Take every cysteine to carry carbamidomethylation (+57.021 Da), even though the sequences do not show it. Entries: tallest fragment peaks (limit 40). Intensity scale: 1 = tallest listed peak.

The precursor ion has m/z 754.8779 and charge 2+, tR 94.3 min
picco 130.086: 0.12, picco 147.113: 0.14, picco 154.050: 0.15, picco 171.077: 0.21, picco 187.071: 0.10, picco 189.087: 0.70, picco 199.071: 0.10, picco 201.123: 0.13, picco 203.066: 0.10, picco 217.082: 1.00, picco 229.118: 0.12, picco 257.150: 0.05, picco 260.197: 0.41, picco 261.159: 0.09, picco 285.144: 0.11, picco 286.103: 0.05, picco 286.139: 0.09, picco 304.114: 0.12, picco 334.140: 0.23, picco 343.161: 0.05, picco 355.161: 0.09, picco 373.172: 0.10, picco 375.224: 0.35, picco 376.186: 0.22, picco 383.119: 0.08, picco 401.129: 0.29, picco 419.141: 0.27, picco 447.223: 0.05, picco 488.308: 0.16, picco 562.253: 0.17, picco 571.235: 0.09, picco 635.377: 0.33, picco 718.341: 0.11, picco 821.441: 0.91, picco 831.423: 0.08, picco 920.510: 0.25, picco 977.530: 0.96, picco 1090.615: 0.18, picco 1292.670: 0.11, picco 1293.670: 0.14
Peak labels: 147.11 y1, 260.20 y2, 375.22 y3, 488.31 y4, 635.38 y5, 821.44 y7, 920.51 y8, 977.53 y9, 1090.62 y10, 1292.67 y12, 217.08 b2, 304.11 b3, 419.14 b4, 130.09 y1-NH3, 199.07 b2-H2O, 286.10 b3-H2O, 401.13 b4-H2O, 571.24 b6-H2O, 189.09 a2, 187.07 int(GE), 201.12 int(DL-CO), 203.07 int(SD), 229.12 int(DL), 261.16 int(FL), 286.14 int(DLG), 334.14 int(GEF), 343.16 int(GVGE), 373.17 int(SDLG), 376.19 int(FLD), 447.22 int(GEFL), 1293.67 y12 M+1
Candidate peptides:
#1 SESDLGVGEFLDLK 99%
Modified residues: none; Elemental formula: C66H105N15O25; Calculated monoisotopic mass: 1507.7406 Da; Precursor error: +0.4 ppm; Bond coverage: 11 of 13; Species: Cajanus cajan; Neutral mass: 1507.741 Da; Order not fixed by the main ion series: S1-E2, G8-E9

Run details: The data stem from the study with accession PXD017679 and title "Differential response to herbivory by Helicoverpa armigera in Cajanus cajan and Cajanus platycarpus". The sample was sourced from Cajanus cajan. Recorded for this sample: material: leaf. Protease used: trypsin. Instrument for these spectra: Q Exactive HF.